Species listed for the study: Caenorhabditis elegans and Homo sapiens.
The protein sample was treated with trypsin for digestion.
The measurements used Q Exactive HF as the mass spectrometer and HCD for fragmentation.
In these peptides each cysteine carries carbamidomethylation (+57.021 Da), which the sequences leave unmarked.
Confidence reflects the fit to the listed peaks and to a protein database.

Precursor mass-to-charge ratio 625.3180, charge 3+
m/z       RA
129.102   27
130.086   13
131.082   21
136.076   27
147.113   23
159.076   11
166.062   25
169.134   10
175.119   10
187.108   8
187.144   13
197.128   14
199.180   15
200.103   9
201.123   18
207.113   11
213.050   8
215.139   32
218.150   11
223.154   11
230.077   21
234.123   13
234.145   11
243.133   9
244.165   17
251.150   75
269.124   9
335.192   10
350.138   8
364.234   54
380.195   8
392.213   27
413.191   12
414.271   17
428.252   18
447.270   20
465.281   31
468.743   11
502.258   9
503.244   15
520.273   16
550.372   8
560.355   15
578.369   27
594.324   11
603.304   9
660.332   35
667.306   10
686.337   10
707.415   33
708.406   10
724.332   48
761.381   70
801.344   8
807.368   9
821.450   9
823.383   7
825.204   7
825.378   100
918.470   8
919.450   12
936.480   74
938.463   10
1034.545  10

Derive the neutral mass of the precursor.
1872.932 Da, calculated as (m/z − 1.00728) × 3.

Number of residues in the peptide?
Number of residues: 17.

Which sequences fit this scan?
IHLTLENDITGM(+15.99)QGTSK
Certainty: firm, 99%

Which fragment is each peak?
| m/z | ion |
|---|---|
| 129.102 | y(1)-H2O |
| 130.086 | y(1)-NH3 |
| 131.082 | internal-TG-CO |
| 147.113 | y(1) |
| 159.076 | internal-TG |
| 187.144 | internal-LT-CO |
| 197.128 | internal-LT-H2O |
| 215.139 | internal-LT |
| 223.154 | a(2) |
| 230.077 | internal-ND |
| 234.145 | y(2) |
| 243.133 | internal-LE |
| 251.150 | b(2) |
| 335.192 | y(3) |
| 364.234 | b(3) |
| 392.213 | y(4) |
| 413.191 | y(8)++ |
| 447.270 | b(4)-H2O |
| 465.281 | b(4) |
| 468.743 | b(8)++ |
| 502.258 | y(5)-H2O |
| 503.244 | y(5)-NH3 |
| 520.273 | y(5) |
| 550.372 | a(5) |
| 560.355 | b(5)-H2O |
| 578.369 | b(5) |
| 660.332 | y(7)-CH4SO |
| 667.306 | y(6) |
| 707.415 | b(6) |
| 724.332 | y(7) |
| 761.381 | b(14)-H2O++ |
| 807.368 | y(8)-H2O |
| 821.450 | b(7) |
| 825.378 | y(8) |
| 918.470 | b(8)-H2O |
| 919.450 | b(8)-NH3 |
| 936.480 | b(8) |
| 938.463 | y(9) |

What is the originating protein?
V-type proton ATPase subunit S1 (vha-19, Q9TYW1, Caenorhabditis elegans), residues 259 to 275.